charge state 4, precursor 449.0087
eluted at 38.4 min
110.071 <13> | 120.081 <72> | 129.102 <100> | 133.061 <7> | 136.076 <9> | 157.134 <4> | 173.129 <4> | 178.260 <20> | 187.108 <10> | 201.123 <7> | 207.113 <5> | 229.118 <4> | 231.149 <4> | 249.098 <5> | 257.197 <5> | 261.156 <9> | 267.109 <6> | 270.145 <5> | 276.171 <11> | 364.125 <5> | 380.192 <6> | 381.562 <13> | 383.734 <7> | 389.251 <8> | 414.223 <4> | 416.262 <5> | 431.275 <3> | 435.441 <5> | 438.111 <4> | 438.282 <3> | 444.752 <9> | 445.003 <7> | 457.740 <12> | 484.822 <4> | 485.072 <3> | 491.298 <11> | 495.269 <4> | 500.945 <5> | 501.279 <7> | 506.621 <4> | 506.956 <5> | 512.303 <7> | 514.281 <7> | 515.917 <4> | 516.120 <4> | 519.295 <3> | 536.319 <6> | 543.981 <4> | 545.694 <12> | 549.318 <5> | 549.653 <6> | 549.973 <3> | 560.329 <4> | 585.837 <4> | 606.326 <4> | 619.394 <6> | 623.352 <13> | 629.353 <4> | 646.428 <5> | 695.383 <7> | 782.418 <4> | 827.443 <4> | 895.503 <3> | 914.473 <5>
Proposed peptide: FKKSFKLSGFSFKKN
Reliability: confident
Monoisotopic mass: 1792.0036 Da; Matched intensity: 47%; Protein: Myristoylated alanine-rich C-kinase substrate (MARCKS, P29966); Position in protein: 160-174; Neutral mass: 1792.006 Da; Stretches of unproven order: F5-K6
Assigned peaks:
y1 +N 133.061
y2 +K 261.156
y3 +K 389.251
y4 +F 536.319
y5 +S 623.352
y7 +GF 827.443
y7^2 414.223
y8 +S 914.473
y8^2 457.740
y9^2 +L 514.281
y12^2 +SFK 695.383
y13^3 +K 506.621
y14^3 +K 549.318
b2 +FK 276.171
b4 +KS 491.298
b6^2 +FK 383.734
b9^2 +LSG 512.303
b10^2 +F 585.837
b11^2 +S 629.353
y4-NH3 519.295
y5-NH3 606.326
b7-H2O^2 431.275
precursor-NH3^4 444.752
int. LS-CO 173.129
int. LS 201.123
int. KK 257.197
immonium F 120.081
precursor-NH3^4+i 445.003
y13^3+i 506.956
y14^3+i 549.653

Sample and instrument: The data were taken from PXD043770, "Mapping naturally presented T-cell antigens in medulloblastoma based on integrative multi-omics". Species sampled: Homo sapiens. Protease: none. Which instrument and fragmentation? Orbitrap Fusion Lumos and HCD.